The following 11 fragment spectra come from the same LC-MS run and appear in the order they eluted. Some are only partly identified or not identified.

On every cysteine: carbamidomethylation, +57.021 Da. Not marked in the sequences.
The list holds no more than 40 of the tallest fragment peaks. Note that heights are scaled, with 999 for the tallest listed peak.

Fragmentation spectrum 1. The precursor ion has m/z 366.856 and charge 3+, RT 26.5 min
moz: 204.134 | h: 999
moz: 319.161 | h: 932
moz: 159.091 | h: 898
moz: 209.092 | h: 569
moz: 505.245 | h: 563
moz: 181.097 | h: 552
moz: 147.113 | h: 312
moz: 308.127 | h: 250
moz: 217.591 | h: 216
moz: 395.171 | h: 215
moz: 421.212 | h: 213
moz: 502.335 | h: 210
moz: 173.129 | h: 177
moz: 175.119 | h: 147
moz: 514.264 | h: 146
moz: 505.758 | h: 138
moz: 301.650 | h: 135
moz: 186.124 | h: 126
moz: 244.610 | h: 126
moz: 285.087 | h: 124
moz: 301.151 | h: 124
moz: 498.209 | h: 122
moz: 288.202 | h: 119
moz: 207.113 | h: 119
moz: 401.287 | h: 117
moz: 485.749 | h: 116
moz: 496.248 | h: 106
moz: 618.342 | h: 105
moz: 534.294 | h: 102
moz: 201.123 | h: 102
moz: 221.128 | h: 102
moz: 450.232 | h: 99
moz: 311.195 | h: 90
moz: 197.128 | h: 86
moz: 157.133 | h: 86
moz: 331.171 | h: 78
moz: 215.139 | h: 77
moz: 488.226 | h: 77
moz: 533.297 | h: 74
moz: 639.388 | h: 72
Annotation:
* 502.335 = y4
* 175.119 = y1
* 514.264 = y9++
* 505.758 = y9-NH3++
* 288.202 = y2
* 401.287 = y3
* 485.749 = y8++
* 311.195 = y5-H2O++
* 639.388 = y5
Peptide matches:
  AGTDDHTLIR (probable, 90%)
Chemical formula: C45H75N15O17
Backbone bonds with an ion: 7 of 9
Protein match: Annexin A5 (ANXA5, P81287)

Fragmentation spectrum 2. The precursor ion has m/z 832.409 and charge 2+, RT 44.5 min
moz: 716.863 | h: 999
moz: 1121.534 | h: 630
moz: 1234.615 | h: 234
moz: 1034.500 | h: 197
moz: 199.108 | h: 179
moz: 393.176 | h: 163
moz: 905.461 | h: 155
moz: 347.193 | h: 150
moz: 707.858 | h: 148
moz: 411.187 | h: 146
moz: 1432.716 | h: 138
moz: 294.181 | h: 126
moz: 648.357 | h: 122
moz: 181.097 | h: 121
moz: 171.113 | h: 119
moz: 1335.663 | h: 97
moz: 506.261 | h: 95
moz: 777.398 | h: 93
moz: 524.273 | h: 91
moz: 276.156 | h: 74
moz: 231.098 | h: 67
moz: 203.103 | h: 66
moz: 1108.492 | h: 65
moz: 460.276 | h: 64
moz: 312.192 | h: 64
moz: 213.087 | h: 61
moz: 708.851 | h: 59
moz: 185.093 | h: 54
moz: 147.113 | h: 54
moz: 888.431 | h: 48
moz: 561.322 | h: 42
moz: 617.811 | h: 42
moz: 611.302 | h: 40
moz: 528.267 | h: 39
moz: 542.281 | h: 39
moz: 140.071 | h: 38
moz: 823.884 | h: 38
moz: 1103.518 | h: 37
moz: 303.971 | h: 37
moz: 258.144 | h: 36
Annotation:
* 716.863 = y13++
* 1121.534 = y10
* 1234.615 = y11
* 1034.500 = y9
* 199.108 = internal TP
* 905.461 = y8
* 347.193 = y3
* 707.858 = y13-H2O++
* 411.187 = b4-H2O
* 1432.716 = y13
* 294.181 = internal PTL-H2O
* 648.357 = y6
* 181.097 = internal TP-H2O
* 171.113 = internal TP-CO
* 1335.663 = y12
* 777.398 = y7
* 524.273 = b5-H2O
* 276.156 = y2
* 231.098 = b2
* 203.103 = a2
* 460.276 = y4
* 312.192 = internal PTL
* 213.087 = b2-H2O
* 147.113 = y1
* 888.431 = y8-NH3
* 561.322 = y5
* 617.811 = y11++
* 611.302 = b6-H2O
* 528.267 = internal PTLSE
* 542.281 = b5
* 1103.518 = y10-H2O
* 258.144 = y2-H2O
Peptide matches:
  ETPTLSEQESTLAEK with an M+1 precursor (secure, 99%)
Chemical formula: C69H115N17O30
Backbone bonds with an ion: 13 of 14
Protein match: Microtubule-associated protein (MAP2, F1MEW3)

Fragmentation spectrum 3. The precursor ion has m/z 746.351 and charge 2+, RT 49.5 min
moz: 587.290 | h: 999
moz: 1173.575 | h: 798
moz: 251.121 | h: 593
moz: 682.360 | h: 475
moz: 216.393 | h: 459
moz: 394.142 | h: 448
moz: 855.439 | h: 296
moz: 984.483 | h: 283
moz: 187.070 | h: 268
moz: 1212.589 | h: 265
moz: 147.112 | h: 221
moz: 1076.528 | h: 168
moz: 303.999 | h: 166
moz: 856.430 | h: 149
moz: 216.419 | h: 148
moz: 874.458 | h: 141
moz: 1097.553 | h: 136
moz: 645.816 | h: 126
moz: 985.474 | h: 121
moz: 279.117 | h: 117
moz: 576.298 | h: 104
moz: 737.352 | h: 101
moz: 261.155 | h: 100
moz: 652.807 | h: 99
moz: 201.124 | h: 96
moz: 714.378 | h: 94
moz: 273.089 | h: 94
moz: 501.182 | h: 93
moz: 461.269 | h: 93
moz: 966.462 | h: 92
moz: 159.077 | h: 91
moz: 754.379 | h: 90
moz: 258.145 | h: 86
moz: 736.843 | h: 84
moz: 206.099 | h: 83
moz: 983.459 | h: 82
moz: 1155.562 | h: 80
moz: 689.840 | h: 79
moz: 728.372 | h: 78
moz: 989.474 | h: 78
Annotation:
* 251.121 = a2
* 394.142 = b3
* 855.439 = y7
* 984.483 = y8
* 1212.589 = y10
* 147.112 = y1
* 1097.553 = y9
* 279.117 = b2
* 737.352 = y6-NH3
* 966.462 = y8-H2O
* 754.379 = y6
* 258.145 = y2-NH3
* 736.843 = parent-H2O++
Peptide matches:
  MFDLETNEHVQK with an M+1 precursor (secure, 99%)
Chemical formula: C64H99N17O22S
Backbone bonds with an ion: 6 of 11
Protein match: A-type potassium channel modulatory protein DPP6 (DPP6, P42659)

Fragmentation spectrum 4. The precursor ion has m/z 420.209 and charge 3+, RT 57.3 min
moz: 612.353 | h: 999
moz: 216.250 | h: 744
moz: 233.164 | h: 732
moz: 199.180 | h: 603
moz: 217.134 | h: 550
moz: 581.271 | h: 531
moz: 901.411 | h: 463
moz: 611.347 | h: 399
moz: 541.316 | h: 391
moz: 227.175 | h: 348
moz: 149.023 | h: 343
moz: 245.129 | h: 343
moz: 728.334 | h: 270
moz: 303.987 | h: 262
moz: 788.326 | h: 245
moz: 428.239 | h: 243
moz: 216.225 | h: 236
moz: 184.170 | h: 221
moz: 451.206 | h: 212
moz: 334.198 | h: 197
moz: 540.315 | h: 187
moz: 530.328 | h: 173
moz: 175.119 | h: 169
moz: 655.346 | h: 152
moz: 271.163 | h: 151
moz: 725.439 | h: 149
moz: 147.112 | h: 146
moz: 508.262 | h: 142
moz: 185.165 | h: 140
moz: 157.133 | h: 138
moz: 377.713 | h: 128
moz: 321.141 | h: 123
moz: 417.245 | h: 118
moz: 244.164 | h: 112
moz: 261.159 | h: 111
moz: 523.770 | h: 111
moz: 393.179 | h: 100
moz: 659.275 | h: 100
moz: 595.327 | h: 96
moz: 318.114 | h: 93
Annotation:
* 217.134 = a2
* 901.411 = y7
* 245.129 = b2
* 788.326 = y6
* 451.206 = y7++
* 147.112 = y1
* 321.141 = y5-H2O++
* 393.179 = y3
* 659.275 = y5
Peptide matches:
  PFILEEHMDK (secure, 99%)
Chemical formula: C57H87N13O17S
Backbone bonds with an ion: 6 of 9
Protein match: 3-hydroxyisobutyryl-CoA hydrolase, mitochondrial (HIBCH, Q2HJ73)

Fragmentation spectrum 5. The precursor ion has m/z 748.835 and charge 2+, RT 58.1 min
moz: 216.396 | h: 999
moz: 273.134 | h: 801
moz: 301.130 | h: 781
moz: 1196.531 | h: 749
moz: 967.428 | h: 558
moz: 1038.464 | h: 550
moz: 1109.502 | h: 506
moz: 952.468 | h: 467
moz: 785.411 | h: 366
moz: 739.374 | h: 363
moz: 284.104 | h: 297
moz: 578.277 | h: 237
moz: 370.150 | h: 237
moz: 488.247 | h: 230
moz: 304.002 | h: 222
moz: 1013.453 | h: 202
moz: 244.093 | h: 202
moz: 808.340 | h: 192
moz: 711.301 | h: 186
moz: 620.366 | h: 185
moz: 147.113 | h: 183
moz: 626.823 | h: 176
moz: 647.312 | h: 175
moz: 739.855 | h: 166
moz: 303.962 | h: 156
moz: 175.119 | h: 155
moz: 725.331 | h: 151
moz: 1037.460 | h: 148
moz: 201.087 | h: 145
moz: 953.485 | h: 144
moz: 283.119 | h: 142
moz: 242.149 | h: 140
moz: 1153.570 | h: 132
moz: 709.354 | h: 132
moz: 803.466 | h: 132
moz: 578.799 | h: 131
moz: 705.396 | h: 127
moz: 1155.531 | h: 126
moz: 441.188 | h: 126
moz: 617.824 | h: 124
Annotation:
* 273.134 = a2
* 301.130 = b2
* 1196.531 = y12
* 967.428 = y9
* 1038.464 = y10
* 1109.502 = y11
* 284.104 = b2-NH3
* 370.150 = b3-H2O
* 147.113 = y1
* 725.331 = y6
* 201.087 = internal Q(deam)A
* 283.119 = b2-H2O
* 441.188 = b4-H2O
Peptide matches:
  NWSAAGNAFCQ(deam)AAK (favoured, 75%)
  NWSAAGN(deam)AFCQAAK (outside chance, 10%)
The site of the modification is ambiguous.
Protein match: Beta-soluble NSF attachment protein (NAPB, P81126)

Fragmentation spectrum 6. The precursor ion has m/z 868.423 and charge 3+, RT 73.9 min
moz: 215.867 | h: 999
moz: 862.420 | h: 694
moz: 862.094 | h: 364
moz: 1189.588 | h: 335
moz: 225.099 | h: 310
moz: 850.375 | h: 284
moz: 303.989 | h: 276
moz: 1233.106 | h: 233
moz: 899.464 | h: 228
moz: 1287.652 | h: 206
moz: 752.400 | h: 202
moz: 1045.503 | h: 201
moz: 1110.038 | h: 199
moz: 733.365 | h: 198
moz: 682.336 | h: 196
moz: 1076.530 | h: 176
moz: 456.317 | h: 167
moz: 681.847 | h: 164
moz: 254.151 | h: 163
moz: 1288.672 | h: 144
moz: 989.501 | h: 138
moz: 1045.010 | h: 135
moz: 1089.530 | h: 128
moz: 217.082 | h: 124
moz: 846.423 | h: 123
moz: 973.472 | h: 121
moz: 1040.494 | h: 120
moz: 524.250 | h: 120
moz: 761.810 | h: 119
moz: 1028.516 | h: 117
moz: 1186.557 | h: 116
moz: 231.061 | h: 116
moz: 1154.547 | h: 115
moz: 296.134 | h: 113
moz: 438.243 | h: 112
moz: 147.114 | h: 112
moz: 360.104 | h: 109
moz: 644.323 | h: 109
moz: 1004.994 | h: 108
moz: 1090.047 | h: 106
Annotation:
* 862.420 = parent-NH3+++
* 862.094 = parent-H2O+++
* 1189.588 = y21++
* 225.099 = b2
* 1233.106 = y22++
* 1287.652 = y11
* 989.501 = y8
* 1089.530 = y19++
* 524.250 = b5
* 296.134 = b3
* 147.114 = y1
* 644.323 = y11++
Peptide matches:
  HSAEVASYQDNIGQLENDLRNTK with an M+1 precursor (probable, 85%)
Chemical formula: C108H172N34O41
Backbone bonds with an ion: 8 of 22
Protein match: Alpha-internexin (INA, Q08DH7)

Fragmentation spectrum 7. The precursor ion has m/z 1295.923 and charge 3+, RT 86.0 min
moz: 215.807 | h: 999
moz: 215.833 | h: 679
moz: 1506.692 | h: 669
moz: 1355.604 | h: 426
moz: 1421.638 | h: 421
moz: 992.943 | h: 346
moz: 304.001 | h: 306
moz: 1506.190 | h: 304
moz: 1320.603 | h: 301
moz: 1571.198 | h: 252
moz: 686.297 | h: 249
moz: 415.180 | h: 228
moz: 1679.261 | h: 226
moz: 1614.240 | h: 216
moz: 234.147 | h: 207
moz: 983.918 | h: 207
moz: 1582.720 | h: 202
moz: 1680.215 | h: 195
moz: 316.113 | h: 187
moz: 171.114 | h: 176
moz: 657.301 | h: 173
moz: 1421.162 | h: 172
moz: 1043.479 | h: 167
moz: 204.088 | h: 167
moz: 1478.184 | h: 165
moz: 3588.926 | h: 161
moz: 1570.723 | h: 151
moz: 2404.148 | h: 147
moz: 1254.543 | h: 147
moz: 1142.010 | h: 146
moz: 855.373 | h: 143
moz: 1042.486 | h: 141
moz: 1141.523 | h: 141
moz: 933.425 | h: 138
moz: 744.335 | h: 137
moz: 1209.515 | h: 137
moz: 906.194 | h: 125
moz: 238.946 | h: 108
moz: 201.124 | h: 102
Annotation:
* 1506.692 = y27++ isotope
* 1355.604 = y24++
* 1506.190 = y27++
* 686.297 = y12++
* 415.180 = b4
* 1614.240 = y29++
* 234.147 = y2
* 983.918 = y17-NH3++
* 316.113 = internal AED
* 171.114 = b2
* 657.301 = b6
* 1421.162 = y25++
* 1043.479 = b10
* 1570.723 = y28++
* 855.373 = b8-H2O
* 1141.523 = y20++
* 933.425 = y8
* 744.335 = b7
Peptide matches:
  VAEDLESEGLMAEEVQAVQQQEVYGAM(ox)PRDESDSK with an M+2 precursor (uncertain, 60%)
  VAEDLESEGLMAEEVQAVQ(deam)QQEVYGAM(ox)PRDESDSK with an M+1 precursor (outside chance, 10%)
  VAEDLESEGLMAEEVQAVQQQ(deam)EVYGAM(ox)PRDESDSK with an M+1 precursor (outside chance, 10%)
  VAEDLESEGLMAEEVQAVQQ(deam)QEVYGAM(ox)PRDESDSK with an M+1 precursor (outside chance, 5%)
Either deamidation, or the instrument picked a heavier isotope.
Protein match: Spectrin alpha chain, non-erythrocytic 1 (SPTAN1, A0A3Q1N827)

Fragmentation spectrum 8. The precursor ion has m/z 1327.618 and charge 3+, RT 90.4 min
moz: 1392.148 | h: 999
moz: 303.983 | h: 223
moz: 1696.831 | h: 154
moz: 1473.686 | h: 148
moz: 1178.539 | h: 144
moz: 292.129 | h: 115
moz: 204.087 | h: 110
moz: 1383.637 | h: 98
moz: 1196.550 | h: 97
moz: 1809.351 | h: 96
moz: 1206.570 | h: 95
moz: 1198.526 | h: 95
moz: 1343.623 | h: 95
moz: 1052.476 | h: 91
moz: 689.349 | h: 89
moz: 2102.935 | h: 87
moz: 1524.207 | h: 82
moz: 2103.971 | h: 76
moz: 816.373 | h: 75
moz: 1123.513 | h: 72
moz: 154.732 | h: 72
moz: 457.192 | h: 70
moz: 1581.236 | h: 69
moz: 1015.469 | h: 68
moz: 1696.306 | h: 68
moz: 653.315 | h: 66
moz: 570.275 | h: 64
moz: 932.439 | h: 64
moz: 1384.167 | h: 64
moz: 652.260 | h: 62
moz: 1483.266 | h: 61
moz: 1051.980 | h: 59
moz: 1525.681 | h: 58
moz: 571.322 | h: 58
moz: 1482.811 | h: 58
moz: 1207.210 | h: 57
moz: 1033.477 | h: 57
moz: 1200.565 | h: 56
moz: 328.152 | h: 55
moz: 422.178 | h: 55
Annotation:
* 1392.148 = y26++
* 1473.686 = y27++
* 1178.539 = b11-H2O
* 292.129 = b3
* 1383.637 = y26-NH3++
* 1196.550 = b11
* 1198.526 = y11
* 1343.623 = y25++
* 1052.476 = y19++ isotope
* 2102.935 = y19
* 1524.207 = y28++
* 457.192 = internal PETE
* 1015.469 = b10-H2O
* 570.275 = internal PETEL
* 932.439 = b9
* 652.260 = y5
* 1051.980 = y19++
* 1033.477 = b10
* 328.152 = internal PET
Peptide matches:
  AYGAPETELTYPPNMVAAPLAEEEHVSSATSITECDK with an M+2 precursor (probable, 90%)
Chemical formula: C171H264N42O63S2
Backbone bonds with an ion: 8 of 36
Protein match: Microtubule associated protein 1A (MAP1A, A0A3Q1M9Z4)

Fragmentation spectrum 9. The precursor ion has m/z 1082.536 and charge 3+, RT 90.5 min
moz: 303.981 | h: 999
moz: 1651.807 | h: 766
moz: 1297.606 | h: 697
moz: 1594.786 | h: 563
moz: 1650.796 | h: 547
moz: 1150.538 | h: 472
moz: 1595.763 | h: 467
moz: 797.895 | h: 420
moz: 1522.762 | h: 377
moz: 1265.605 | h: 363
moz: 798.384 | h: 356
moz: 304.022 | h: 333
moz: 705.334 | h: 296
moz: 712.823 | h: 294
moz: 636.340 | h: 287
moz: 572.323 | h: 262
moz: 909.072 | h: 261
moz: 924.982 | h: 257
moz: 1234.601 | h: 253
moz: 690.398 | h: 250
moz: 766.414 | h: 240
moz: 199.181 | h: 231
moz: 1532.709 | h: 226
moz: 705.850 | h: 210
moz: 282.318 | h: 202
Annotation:
* 1651.807 = b16 isotope
* 1297.606 = y12
* 1594.786 = y15
* 1650.796 = b16
* 1150.538 = y11
* 797.895 = y15++
* 1522.762 = b15
* 705.334 = b14++
* 636.340 = y6
* 199.181 = a2
Peptide matches:
  LLCGGGAAADRGYFIQPTVFGDVQDGM(ox)TIAK with an M+1 precursor (uncertain, 60%)

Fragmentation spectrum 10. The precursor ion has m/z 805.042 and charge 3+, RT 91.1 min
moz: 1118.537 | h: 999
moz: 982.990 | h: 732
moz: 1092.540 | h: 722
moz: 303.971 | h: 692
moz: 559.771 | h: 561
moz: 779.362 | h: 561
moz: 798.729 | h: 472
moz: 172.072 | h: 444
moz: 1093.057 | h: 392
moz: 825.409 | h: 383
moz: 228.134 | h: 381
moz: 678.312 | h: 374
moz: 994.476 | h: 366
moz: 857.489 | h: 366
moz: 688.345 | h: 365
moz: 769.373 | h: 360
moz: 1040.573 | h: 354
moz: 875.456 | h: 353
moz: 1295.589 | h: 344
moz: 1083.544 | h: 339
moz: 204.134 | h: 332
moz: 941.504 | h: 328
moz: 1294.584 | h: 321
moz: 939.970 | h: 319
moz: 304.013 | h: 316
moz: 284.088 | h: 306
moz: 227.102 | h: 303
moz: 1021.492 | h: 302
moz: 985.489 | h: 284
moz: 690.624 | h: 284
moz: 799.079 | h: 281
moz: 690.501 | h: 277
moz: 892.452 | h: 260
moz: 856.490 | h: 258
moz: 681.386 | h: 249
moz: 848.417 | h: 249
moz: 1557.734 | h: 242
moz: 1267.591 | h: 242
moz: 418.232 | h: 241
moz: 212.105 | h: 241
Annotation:
* 1118.537 = y10
* 982.990 = y17++
* 559.771 = y10++
* 779.362 = y7
* 172.072 = b2
* 825.409 = y14++
* 678.312 = y6
* 1295.589 = b11 isotope
* 204.134 = y2
* 1294.584 = b11
* 284.088 = b3-NH3
* 1021.492 = y9
* 892.452 = y8
* 418.232 = y4
Peptide matches:
  GNEM(ox)SEVLRDFPELTMEVDGK with an M+1 precursor (secure, 99%)
Chemical formula: C101H162N26O38S2
Backbone bonds with an ion: 10 of 20
Protein match: V-type proton ATPase catalytic subunit A (ATP6V1A, P31404)

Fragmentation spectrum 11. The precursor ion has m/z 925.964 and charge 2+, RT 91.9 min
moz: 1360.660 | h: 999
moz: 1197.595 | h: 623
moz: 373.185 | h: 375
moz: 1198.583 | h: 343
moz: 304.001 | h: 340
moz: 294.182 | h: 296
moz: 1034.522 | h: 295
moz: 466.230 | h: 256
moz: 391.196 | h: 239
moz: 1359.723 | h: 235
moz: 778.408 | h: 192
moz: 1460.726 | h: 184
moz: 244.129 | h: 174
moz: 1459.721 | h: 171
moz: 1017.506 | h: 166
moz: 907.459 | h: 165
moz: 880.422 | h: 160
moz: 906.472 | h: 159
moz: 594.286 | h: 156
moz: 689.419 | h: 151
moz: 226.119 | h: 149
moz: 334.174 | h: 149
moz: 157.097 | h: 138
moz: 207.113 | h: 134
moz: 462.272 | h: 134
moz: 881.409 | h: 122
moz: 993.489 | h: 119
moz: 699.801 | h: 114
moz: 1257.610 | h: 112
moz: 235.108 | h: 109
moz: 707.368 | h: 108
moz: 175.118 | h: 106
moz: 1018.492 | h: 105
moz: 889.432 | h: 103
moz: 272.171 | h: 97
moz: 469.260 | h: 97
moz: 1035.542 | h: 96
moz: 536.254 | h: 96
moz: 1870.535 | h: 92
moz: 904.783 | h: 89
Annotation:
* 1360.660 = y11
* 1197.595 = y10
* 373.185 = b4-H2O
* 294.182 = y2
* 1034.522 = y9
* 466.230 = y4
* 391.196 = b4
* 778.408 = y7
* 1460.726 = y12 isotope
* 244.129 = b3
* 1459.721 = y12
* 1017.506 = y9-NH3
* 906.472 = y8
* 594.286 = y5
* 226.119 = b3-H2O
* 334.174 = internal VSF
* 157.097 = b2
* 207.113 = internal SF-CO
* 235.108 = internal SF
* 707.368 = y6
* 889.432 = y8-NH3
Peptide matches:
  GVSFVYYQQALQGDFK with an M+1 precursor (secure, 99%)
Chemical formula: C87H124N20O25
Backbone bonds with an ion: 12 of 15
Protein match: Junctional adhesion molecule B (JAM2, A4IFI9)

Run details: Species: Bos taurus. Tissue homogenised with beads, protein extracted and digested with the PreOmics iST kit; peptides in 3% acetonitrile/0.1% formic acid analysed by label-free nanoLC-MS/MS on an M-Class UPLC coupled to a Q Exactive HF-X; MaxQuant/Andromeda search. Recorded for this sample: material: hypothalamic arcuate nucleus. The proteins underwent trypsin digestion. Precursor fragmentation: HCD.